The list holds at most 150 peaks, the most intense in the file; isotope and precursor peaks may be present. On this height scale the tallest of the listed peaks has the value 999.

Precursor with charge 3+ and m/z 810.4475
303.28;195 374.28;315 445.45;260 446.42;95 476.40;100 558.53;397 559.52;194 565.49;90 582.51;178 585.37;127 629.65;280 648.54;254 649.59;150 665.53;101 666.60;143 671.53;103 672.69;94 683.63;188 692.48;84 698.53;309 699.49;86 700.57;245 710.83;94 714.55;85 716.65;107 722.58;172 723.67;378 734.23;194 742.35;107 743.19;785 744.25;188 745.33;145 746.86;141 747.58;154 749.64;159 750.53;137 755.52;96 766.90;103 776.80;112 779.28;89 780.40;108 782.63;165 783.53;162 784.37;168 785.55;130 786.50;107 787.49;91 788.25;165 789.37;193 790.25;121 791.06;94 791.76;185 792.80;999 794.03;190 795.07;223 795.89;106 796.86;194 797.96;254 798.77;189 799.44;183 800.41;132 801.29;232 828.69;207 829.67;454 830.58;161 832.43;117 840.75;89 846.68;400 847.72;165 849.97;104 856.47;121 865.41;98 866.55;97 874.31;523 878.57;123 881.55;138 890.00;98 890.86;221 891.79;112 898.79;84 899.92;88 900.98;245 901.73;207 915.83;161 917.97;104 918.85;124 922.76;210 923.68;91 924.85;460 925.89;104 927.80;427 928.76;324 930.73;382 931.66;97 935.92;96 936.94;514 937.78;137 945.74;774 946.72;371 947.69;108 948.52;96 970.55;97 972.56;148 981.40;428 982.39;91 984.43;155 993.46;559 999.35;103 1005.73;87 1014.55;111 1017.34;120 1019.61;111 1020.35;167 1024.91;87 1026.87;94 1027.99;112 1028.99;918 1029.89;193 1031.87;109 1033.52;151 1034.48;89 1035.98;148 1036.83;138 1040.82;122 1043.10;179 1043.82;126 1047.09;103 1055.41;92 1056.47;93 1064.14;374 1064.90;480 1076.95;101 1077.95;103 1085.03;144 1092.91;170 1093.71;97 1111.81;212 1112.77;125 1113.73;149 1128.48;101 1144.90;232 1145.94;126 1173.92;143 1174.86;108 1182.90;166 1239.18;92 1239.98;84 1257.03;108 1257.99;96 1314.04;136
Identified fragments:
- y3 +GAR, 303.28
- y4 +A, 374.28
- y5 +A, 445.45
- y6 +I, 558.53
- y7 +A, 629.65
- y8 +A, 700.57
- y9 +E, 829.67
- y10 +T, 930.73
- y15²⁺, 743.19
- y16²⁺ +V, 792.80
- y17²⁺ +Y, 874.31
- y18²⁺ +T, 924.85
- y19²⁺ +L, 981.40
- b6, 582.51
- b7 +T, 683.63
- b8 +Y, 846.68
- b9 +V, 945.74
- b15²⁺, 801.29
- b18²⁺ +EAA, 936.94
- b19²⁺ +I, 993.46
- b20²⁺ +A, 1028.99
- b21²⁺ +A, 1064.14
- b22²⁺ +G, 1092.91
- b23²⁺ +A, 1128.48
- b6-NH3, 565.49
- b7-NH3, 666.60
- b18-H2O²⁺ or b9-H2O, 927.80
- y5 iso1, 446.42
- y6 iso1, 559.52
- y9 iso1, 830.58
- b8 iso1, 847.72
- y10 iso1, 931.66
- b9 iso1, 946.72
Candidate peptides:
1. VLNAALTYVPTLGWTEAAIAAGAR, 0.99
Modified residues: none
Calculated mass: 2428.3114 Da
Error: +3.8 ppm
Bonds covered: 15 of 23
Precursor neutral mass: 2428.321 Da
Stretches of unproven order: V1-A5, P10-W14

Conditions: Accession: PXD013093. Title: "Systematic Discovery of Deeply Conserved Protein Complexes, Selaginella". Sample: Selaginella moellendorffii. Conditions of this sample: run type: fraction series; material: green tissue; extract: native protein extract, size exclusion chromatography; fraction: SEC fraction 20. Enzyme used for proteolysis: trypsin. Data acquired on Orbitrap Fusion Lumos. Low-resolution MS/MS; allow 0.5 m/z on fragment masses.